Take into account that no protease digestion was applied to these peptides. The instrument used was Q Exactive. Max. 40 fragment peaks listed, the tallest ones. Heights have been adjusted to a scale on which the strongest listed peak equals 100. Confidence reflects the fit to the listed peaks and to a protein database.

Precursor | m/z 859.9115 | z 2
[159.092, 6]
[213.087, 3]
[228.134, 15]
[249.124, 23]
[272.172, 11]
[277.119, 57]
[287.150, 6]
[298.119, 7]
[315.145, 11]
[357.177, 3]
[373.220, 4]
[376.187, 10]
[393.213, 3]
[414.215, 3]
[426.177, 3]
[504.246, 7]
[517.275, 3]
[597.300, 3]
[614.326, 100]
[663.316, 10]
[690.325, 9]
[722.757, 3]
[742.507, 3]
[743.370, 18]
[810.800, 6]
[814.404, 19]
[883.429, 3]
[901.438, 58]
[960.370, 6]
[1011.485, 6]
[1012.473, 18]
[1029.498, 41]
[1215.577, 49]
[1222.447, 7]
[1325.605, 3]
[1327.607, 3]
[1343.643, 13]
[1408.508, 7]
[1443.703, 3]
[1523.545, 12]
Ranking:
  FEVQWQSAEPGSTPR, 99%
PTMs: none; Calculated mass: 1717.8060 Da; Mass error: +1.4 ppm; Matched intensity: 88%; Bond coverage: 11 of 14; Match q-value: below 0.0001; From protein: Granulocyte-macrophage colony-stimulating factor receptor subunit alpha (Csf2ra, Q00941); Species: Mus musculus; Order not fixed by the main ion series: F1-E2, G11-S12, P14-R15
Peak labels:
159.092,W immonium
228.134,int VQ
249.124,a2
272.172,y2
277.119,b2
287.150,int QW-CO
315.145,int QW
357.177,int EVQ
373.220,y3
376.187,b3
414.215,int VQW
504.246,b4
517.275,y5
597.300,y6-NH3
614.326,y6
663.316,y12-H2O++
690.325,b5
743.370,y7
814.404,y8
883.429,y9-H2O
901.438,y9
1011.485,y10-H2O
1012.473,y10-NH3
1029.498,y10
1215.577,y11
1343.643,y12